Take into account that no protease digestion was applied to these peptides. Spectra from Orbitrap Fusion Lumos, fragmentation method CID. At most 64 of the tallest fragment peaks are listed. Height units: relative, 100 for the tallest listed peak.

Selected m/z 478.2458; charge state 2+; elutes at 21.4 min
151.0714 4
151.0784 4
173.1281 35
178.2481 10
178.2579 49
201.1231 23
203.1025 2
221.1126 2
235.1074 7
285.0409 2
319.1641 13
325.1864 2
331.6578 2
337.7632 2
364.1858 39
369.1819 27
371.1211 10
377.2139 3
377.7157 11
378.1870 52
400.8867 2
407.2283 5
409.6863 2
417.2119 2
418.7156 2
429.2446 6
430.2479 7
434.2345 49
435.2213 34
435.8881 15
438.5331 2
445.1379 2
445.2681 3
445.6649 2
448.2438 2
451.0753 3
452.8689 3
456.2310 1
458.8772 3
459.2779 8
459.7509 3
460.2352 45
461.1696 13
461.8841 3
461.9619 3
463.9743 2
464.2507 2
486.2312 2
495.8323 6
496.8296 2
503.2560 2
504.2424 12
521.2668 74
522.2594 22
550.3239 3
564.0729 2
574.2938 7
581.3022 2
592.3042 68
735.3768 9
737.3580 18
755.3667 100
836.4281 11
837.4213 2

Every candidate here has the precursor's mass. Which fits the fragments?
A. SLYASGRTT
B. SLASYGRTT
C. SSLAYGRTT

Candidate A, SLYASGRTT. b and y ions that find a matching peak: 14 for A, 10 for B and 7 for C.

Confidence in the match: 99%
Annotated peaks: y7 755.3667; y5 521.2668; y6 592.3042; y7^2+ 378.1870; y4 434.2345; b3 364.1858; a2 173.1281; b4 435.2213; y7-H2O^2+ 369.1819; b2 201.1231; b5 522.2594; y7-H2O 737.3580; b5-H2O 504.2424; b8 836.4281; b7 735.3768; y6-H2O 574.2938; internal YA 235.1074; a4 407.2283; y3 377.2139; y2 221.1126; y5-H2O 503.2560; b8^2+ 418.7156; b4-H2O 417.2119; y2-H2O 203.1025